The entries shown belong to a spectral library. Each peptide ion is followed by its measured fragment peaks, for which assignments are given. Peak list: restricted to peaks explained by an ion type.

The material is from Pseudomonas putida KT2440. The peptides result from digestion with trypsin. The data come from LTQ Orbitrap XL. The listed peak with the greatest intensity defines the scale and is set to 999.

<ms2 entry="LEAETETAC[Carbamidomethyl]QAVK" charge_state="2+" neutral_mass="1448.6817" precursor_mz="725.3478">
<x>129.102 130.086 147.113 173.091 201.086 215.139 231.096 243.133 314.170 317.218 445.279 605.311 676.344 777.391 906.435 1007.481 1136.517 1207.558</x>
<intensity>193 30 135 55 221 801 55 999 297 28 27 177 195 478 362 490 175 537</intensity>
<ann>"y1-H2O+" "y1-NH3+" "y1+" "int TA" "int EA" "a2+" "int ET" "b2+" "b3+" "y3+" "y4+" "y5+" "y6+" "y7+" "y8+" "y9+" "y10+" "y11+"</ann>
</ms2>
Posterior probability: 99%

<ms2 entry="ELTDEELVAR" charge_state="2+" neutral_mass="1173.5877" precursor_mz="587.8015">
<x>86.097 175.119 215.139 217.082 243.133 246.157 345.224 458.311 716.393 831.421 932.463</x>
<intensity>457 937 999 58 118 344 131 209 209 425 598</intensity>
<ann>"Imm-L/I" "y1+" "a2+" "int TD" "b2+" "y2+" "y3+" "y4+" "y6+" "y7+" "y8+"</ann>
</ms2>
Posterior probability: 99%